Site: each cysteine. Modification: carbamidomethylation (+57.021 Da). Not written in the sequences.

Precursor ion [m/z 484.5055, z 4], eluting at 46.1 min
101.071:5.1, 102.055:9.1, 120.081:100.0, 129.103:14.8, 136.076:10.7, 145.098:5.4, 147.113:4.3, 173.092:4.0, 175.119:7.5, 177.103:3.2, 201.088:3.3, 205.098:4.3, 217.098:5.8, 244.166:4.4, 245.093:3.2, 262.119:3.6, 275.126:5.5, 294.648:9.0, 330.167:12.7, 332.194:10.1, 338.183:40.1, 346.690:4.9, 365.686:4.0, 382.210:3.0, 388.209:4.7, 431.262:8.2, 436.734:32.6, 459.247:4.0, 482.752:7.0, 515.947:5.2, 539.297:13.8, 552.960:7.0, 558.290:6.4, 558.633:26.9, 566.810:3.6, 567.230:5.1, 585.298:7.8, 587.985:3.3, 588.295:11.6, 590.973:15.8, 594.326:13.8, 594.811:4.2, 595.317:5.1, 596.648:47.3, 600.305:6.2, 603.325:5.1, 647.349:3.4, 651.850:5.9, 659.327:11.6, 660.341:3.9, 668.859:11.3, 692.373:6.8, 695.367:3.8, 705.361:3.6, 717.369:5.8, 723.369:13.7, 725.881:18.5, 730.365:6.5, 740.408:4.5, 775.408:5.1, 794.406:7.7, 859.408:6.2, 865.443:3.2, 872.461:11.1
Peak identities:
y1 175.119
y2 338.183
y7^2 482.752
y8^2 539.297
y9^2 603.325
y10^2 651.850
y11^2 695.367
y12^3 515.947
y13^3 558.633
y14^3 596.648
b2 262.119
b6 730.365
b6^2 365.686
y9-17^2 594.811
b2-17 245.093
imm(Q) 101.071
imm(F) 120.081
imm(Y) 136.076
y9-17^2 13C 595.317
Peptide matches: {"FNQRSPQLQNLRDYR": "99%"}
Molecular formula: C83H131N29O25; Mass error: +3.0 ppm; Bonds covered: 10 of 14; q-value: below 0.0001
Further peaks fit a co-eluting peptide: HHLAEAAEYVGQK (3+, m/z 484.91): y1 147.113, b2 275.126, y3 332.194, b3 388.209, y4 431.262, b4 459.247, y5 594.326, b6 659.327, y6 723.369, y7 794.406, b8 859.408, y8 865.443

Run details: Conditions of this sample: material: tempeh; extract: SDS lysate, S-Trap tryptic peptides. Protein digestion was performed with trypsin. Instrument: Orbitrap Exploris 480 (fragmentation by HCD).